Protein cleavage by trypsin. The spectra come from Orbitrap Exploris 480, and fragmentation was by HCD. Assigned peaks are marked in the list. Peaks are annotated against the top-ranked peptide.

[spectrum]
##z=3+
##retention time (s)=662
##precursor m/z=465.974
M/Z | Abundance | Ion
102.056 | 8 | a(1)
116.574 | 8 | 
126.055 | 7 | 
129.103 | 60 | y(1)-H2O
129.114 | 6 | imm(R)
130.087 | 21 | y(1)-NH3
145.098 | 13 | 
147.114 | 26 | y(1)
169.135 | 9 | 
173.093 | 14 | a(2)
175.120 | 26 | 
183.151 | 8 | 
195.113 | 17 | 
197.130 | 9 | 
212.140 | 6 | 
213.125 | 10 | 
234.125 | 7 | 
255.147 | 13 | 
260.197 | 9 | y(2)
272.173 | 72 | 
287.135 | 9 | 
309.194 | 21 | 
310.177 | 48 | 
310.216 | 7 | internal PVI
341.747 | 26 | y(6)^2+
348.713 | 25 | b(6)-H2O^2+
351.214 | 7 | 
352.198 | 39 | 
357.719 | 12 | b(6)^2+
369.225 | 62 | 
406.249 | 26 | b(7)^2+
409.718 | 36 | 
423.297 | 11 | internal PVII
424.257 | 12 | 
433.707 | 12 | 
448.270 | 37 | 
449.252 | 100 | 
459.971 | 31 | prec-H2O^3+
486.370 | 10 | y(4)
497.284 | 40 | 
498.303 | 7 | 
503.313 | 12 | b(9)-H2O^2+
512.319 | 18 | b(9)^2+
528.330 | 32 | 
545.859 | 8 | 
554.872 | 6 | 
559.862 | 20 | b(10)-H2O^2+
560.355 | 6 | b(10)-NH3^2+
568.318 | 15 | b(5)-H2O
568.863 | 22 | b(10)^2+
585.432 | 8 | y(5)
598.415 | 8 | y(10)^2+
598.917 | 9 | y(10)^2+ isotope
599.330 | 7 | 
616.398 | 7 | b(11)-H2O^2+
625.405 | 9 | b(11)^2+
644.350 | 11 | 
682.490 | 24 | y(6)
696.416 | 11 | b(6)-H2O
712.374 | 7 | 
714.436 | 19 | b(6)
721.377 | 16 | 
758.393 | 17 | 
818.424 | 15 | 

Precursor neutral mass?
The value is 1394.900 Da, the product of (m/z − 1.00728) and 3.

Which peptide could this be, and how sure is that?
EATRKKPVIILK, 0.99
Apparently also in the isolation window: TANFPPQR, 2+, precursor 465.74. Ions: 175.120 -> y(1); 287.135 -> b(3); 497.284 -> y(4); 644.350 -> y(5); 758.393 -> y(6)